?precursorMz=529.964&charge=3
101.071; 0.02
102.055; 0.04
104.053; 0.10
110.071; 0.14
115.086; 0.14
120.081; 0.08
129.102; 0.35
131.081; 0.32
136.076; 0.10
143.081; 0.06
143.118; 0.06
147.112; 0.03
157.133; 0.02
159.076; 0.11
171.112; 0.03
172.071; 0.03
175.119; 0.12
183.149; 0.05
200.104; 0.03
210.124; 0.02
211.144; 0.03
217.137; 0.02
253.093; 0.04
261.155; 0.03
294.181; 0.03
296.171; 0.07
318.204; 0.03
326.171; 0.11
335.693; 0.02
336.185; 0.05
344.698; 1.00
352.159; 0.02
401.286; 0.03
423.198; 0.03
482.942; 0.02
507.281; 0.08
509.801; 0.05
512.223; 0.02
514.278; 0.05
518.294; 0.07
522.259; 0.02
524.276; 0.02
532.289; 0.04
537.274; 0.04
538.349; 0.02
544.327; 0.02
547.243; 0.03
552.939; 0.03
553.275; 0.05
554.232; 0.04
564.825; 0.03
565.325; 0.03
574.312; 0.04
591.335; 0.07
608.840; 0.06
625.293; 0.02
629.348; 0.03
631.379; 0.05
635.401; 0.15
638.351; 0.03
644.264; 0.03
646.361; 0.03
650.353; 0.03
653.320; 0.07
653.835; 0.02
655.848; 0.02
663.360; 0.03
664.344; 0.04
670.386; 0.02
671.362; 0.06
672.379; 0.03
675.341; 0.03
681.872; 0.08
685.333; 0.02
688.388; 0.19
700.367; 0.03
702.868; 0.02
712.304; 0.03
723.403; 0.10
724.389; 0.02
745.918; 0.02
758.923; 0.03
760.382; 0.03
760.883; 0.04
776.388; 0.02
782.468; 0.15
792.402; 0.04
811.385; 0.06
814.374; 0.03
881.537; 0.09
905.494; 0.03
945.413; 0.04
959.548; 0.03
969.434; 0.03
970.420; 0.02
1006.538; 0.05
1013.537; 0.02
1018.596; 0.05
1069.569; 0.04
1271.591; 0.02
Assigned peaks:
101.071 → imm(Q)
102.055 → imm(E)
110.071 → imm(H)
115.086 → a2
120.081 → imm(F)
143.081 → b2
175.119 → y1
200.104 → b3
318.204 → y5^2
401.286 → y3
509.801 → y8^2
538.349 → y4
565.325 → y9-NH3^2
629.348 → y10-H2O^2
635.401 → y5
638.351 → y10^2
723.403 → y12^2
758.923 → y13^2
782.468 → y6
881.537 → y7
1018.596 → y8
Candidate peptides:
1) AAGIEQHVFPHILR (0.50)
2) AAGLEQHVFPHILR (0.50)
The I/L forms fit the peaks equally well.
Precursor neutral mass: 1586.870 Da

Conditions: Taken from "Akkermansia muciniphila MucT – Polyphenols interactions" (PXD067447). The sample originates from Akkermansia muciniphila ATCC BAA-835. Conditions of this sample: strain: MucT (ATCC BAA-835); material: cells; medium: basal medium; treatment: vehicle control; time: 21 h. Protein digestion was performed with trypsin. Setup: Orbitrap Exploris 480, HCD.